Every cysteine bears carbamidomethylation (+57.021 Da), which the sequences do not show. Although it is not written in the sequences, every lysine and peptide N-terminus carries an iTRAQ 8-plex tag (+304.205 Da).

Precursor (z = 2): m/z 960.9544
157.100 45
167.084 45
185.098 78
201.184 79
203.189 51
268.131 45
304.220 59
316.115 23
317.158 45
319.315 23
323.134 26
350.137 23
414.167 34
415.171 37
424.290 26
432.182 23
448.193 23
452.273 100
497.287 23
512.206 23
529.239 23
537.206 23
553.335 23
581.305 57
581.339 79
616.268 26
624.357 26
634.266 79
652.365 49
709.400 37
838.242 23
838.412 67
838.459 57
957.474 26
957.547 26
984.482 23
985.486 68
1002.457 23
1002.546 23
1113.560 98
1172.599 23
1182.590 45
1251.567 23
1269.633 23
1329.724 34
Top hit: FEAGEFQSSPSTENS
Match confidence: 99%
Other possibilities: none
Mods: only the fixed ones | Monoisotopic mass: 1919.8692 Da | Backbone bonds with an ion: 7 of 14 | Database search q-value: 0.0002 | Protein: Cytochrome c oxidase assembly factor 6 (Coa6, A0ABK0LE58) | Protein positions: 228-242 | Observed mass: 1919.894 Da | Order taken from the database: E2-A3, G4-E5, S11-S15
Annotated peaks: 424.29: a1, 452.27: b1, 537.21: y5, 553.34: a2, 616.27: y6-H2O, 624.36: a3, 634.27: y6, 652.37: b3, 838.41: b5, 985.49: b6, 1113.56: b7, 1182.59: b8-H2O

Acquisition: Source organism: Rattus norvegicus. Whole brains (3 pooled per tube) lysed in SDS buffer, reduced, alkylated, trypsin digested, iTRAQ 8-plex labelled, high-pH reversed-phase fractionated into 12 fractions, nano-LC C18 with data-dependent acquisition on a TripleTOF 5600. The sample: strain: Sprague-Dawley; material: whole brain tissue; time: 24 h after surgery; mixed groups: cecal ligation and puncture sepsis and sham surgery. Protein digestion was performed with trypsin. The instrument in this experiment was TripleTOF 5600.